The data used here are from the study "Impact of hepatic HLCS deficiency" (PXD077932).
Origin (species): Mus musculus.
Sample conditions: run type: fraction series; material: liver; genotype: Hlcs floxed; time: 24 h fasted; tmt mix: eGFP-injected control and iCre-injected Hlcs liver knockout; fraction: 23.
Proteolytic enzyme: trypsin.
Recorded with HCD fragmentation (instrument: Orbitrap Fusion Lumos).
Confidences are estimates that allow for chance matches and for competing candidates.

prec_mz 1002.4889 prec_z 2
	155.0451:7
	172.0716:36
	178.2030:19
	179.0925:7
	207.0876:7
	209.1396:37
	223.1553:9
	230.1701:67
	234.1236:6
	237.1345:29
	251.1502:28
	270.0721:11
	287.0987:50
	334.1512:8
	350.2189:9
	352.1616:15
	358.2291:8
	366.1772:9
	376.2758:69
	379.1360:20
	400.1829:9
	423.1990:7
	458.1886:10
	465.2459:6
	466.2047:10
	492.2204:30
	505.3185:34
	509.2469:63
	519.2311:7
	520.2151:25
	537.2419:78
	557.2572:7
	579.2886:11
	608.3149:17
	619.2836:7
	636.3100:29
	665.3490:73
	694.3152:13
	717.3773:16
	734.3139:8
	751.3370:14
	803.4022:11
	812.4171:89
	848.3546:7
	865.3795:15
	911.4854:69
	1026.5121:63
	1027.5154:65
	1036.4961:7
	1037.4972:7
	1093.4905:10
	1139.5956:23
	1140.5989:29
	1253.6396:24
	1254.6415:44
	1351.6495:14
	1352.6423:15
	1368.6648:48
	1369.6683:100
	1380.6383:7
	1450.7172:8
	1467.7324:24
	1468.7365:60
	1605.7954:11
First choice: NGDLHVDNIDVFC(cam)EK(tmt), probability 0.99
Molecular formula: C83[13C]4H135N22[15N]O29S
Monoisotopic mass: 2002.9621 Da
Error: +0.6 ppm
Taxon: Mus musculus
Observed mass: 2002.963 Da
Peak assignments:
	155.0451:7 = b2-NH3
	172.0716:36 = b2
	178.2030:19 = none
	179.0925:7 = none
	207.0876:7 = none
	209.1396:37 = int HV-CO
	223.1553:9 = int LH-CO
	230.1701:67 = whole tag
	234.1236:6 = none
	237.1345:29 = int HV
	251.1502:28 = int LH
	270.0721:11 = b3-NH3
	287.0987:50 = b3
	334.1512:8 = none
	350.2189:9 = int LHV
	352.1616:15 = int HVD
	358.2291:8 = none
	366.1772:9 = int DLH
	376.2758:69 = y1
	379.1360:20 = none
	400.1829:9 = b4
	423.1990:7 = int GDLH
	458.1886:10 = int DNID
	465.2459:6 = int DLHV
	466.2047:10 = int HVDN
	492.2204:30 = none
	505.3185:34 = y2
	509.2469:63 = a5
	519.2311:7 = b5-H2O
	520.2151:25 = b5-NH3
	537.2419:78 = b5
	557.2572:7 = none
	579.2886:11 = none
	608.3149:17 = a6
	619.2836:7 = b6-NH3
	636.3100:29 = b6
	665.3490:73 = y3
	694.3152:13 = none
	717.3773:16 = none
	734.3139:8 = b7-NH3
	751.3370:14 = b7
	803.4022:11 = none
	812.4171:89 = y4
	848.3546:7 = b8-NH3
	865.3795:15 = b8
	911.4854:69 = y5
	1026.5121:63 = y6
	1027.5154:65 = y6 iso1
	1036.4961:7 = none
	1037.4972:7 = none
	1093.4905:10 = b10
	1139.5956:23 = y7
	1140.5989:29 = y7 iso1
	1253.6396:24 = y8
	1254.6415:44 = none
	1351.6495:14 = y9-NH3
	1352.6423:15 = y9-NH3 iso1
	1368.6648:48 = y9
	1369.6683:100 = none
	1380.6383:7 = none
	1450.7172:8 = y10-NH3
	1467.7324:24 = y10
	1468.7365:60 = none
	1605.7954:11 = none